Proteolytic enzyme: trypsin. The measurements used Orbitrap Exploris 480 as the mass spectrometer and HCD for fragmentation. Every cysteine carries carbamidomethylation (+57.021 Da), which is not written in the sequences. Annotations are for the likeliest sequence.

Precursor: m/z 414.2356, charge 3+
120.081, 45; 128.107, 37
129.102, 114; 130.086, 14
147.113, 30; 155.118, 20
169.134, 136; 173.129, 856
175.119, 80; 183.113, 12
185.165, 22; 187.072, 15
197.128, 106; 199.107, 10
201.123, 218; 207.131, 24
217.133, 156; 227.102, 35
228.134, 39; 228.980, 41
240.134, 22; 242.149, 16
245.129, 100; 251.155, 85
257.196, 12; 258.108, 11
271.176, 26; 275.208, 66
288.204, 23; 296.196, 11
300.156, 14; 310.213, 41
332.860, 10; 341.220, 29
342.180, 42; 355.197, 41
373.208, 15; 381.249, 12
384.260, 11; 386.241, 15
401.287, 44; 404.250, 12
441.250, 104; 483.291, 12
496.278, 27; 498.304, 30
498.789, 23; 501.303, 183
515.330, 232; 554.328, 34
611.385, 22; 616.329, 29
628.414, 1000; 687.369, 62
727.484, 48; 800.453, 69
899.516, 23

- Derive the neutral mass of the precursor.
  The expression (m/z − 1.00728) × 3 evaluates to 1239.685 Da.

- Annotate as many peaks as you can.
  y1 +K = 147.113, y2 +K = 275.208, y3 +E = 404.250, y4 +P = 501.303, y4^2 = 251.155, y5 +D = 616.329, y6 +A = 687.369, y7 +I = 800.453, y8 +V = 899.516, y9^2 +P = 498.789, y9^3 = 332.860, b2 +PF = 245.129, b3 +P = 342.180, b4 +V = 441.250, b5 +I = 554.328, y1-H2O = 129.102, y1-NH3 = 130.086, y2-H2O = 257.196, y3-H2O = 386.241, y4-H2O = 483.291, y4-H2O^2 = 242.149, y5-NH3^2 = 300.156, a2 = 217.133, PVI internal = 310.213, PEK internal = 355.197, PVIA internal = 381.249, PVIAD internal = 496.278, imm F = 120.081

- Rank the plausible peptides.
  PFPVIADPEKK
Posterior probability: 99%
Other contenders: none found